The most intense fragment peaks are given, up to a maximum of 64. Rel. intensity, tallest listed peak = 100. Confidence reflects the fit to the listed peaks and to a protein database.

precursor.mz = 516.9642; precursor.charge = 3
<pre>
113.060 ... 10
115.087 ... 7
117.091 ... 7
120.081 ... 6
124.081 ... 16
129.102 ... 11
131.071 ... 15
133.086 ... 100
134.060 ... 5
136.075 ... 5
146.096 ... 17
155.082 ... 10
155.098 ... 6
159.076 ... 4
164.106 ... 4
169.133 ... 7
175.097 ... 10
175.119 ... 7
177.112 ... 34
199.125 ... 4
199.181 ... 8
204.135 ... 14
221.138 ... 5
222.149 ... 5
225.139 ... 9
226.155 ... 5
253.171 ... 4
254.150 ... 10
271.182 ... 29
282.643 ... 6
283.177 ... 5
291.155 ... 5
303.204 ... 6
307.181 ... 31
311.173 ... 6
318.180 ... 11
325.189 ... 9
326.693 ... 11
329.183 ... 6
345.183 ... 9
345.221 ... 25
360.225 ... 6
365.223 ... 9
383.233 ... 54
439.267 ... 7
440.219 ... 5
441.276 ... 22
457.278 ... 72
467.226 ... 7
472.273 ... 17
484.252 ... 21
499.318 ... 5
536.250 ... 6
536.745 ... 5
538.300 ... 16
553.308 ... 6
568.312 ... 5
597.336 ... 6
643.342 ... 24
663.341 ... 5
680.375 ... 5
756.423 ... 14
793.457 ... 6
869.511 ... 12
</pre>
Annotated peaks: 204.135 y2 +GK; 303.204 y3 +V; 360.225 y4 +G; 457.278 y5 +P; 643.342 y7 +GE; 756.423 y8 +I; 869.511 y9 +L; 484.252 b4; 291.155 b5²⁺ +P; 680.375 b6 +V; 793.457 b7 +L; 129.102 y1-H2O; 568.312 y6-H2O; 467.226 b4-NH3; 282.643 b5-NH3²⁺; 663.341 b6-NH3; 254.150 internal PGV; 311.173 internal NPV
Peptide call: (+26)-TKNNPVLIGEPGVGK (confidence 85%)
Mods: an acetaldehyde adduct on the N-terminus; Theoretical neutral mass: 1547.8671 Da; Precursor error: +2.3 ppm; Explained intensity: 28%; Bond coverage: 9 of 14; Neutral mass: 1547.871 Da; Stretches of unproven order: T1-N4, G9-E10, G14-K15

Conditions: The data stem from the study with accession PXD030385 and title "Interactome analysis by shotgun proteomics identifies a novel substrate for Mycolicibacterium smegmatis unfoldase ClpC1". In terms of species, the sample is from Mycolicibacterium smegmatis MC2 155. Interactome of the ClpC1 unfoldase in Mycolicibacterium smegmatis was profiled by co-immunoprecipitation of FLAG-tagged ClpC1 constructs and LC-MS/MS. Constructs were wild type, a Walker B trap mutant, the N-terminal domain only and the core without the N-terminal domain, with an empty-vector control, in biological triplicates. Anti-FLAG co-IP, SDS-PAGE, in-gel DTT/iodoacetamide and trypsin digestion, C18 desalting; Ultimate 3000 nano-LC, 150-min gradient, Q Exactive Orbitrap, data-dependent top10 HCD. Experimental condition: strain: MC2155; treatment: anti-FLAG co-immunoprecipitation. The protease used was trypsin. Run on Q Exactive.